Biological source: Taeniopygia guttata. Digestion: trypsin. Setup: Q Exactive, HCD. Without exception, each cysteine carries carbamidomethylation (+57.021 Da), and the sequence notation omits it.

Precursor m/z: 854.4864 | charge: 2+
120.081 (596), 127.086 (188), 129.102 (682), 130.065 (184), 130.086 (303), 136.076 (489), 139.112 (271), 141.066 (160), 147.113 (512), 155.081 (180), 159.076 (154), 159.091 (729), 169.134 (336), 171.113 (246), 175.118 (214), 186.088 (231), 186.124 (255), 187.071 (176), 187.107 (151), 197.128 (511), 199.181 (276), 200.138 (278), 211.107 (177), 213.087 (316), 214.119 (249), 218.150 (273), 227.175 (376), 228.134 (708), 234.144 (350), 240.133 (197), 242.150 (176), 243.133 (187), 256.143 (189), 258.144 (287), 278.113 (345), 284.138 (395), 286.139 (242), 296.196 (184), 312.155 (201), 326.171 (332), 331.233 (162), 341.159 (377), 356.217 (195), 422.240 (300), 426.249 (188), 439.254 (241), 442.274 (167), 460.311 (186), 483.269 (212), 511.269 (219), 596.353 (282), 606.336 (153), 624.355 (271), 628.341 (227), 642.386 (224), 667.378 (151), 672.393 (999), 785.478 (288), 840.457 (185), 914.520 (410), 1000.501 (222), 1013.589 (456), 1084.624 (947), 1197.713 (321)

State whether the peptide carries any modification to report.
No.

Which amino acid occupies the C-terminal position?
That is lysine (K).

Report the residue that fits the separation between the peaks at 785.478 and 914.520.
The difference is 129.042, which corresponds to glutamate (E), residue mass 129.043.

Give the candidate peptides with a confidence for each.
GLGPWLAVEIPDLISK
Match confidence: 0.99
Lower-ranked matches: nothing close

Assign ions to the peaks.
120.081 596 ?
127.086 188 ?
129.102 682 y_1-H2O
130.065 184 ?
130.086 303 y_1-NH3
136.076 489 ?
139.112 271 ?
141.066 160 ?
147.113 512 y_1
155.081 180 ?
159.076 154 ?
159.091 729 Imm-W
169.134 336 ?
171.113 246 b_2
175.118 214 ?
186.088 231 ?
186.124 255 ?
187.071 176 ?
187.107 151 ?
197.128 511 ?
199.181 276 ?
200.138 278 a_3
211.107 177 ?
213.087 316 ?
214.119 249 ?
218.150 273 ?
227.175 376 ?
228.134 708 b_3
234.144 350 y_2
240.133 197 ?
242.150 176 ?
243.133 187 ?
256.143 189 ?
258.144 287 ?
278.113 345 ?
284.138 395 ?
286.139 242 ?
296.196 184 ?
312.155 201 ?
326.171 332 internal-IPD
331.233 162 ?
341.159 377 internal-GPW
356.217 195 ?
422.240 300 ?
426.249 188 ?
439.254 241 internal-VEIP
442.274 167 ?
460.311 186 y_4
483.269 212 a_5
511.269 219 b_5
596.353 282 a_6
606.336 153 b_6-H2O
624.355 271 b_6
628.341 227 ?
642.386 224 ?
667.378 151 ?
672.393 999 y_6
785.478 288 y_7
840.457 185 ?
914.520 410 y_8
1000.501 222 ?
1013.589 456 y_9
1084.624 947 y_10
1197.713 321 y_11

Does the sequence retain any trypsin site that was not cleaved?
No.

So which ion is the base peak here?
You are looking at y_6 at m/z 672.393, which corresponds to the last 6 residues (PDLISK), charge 1+.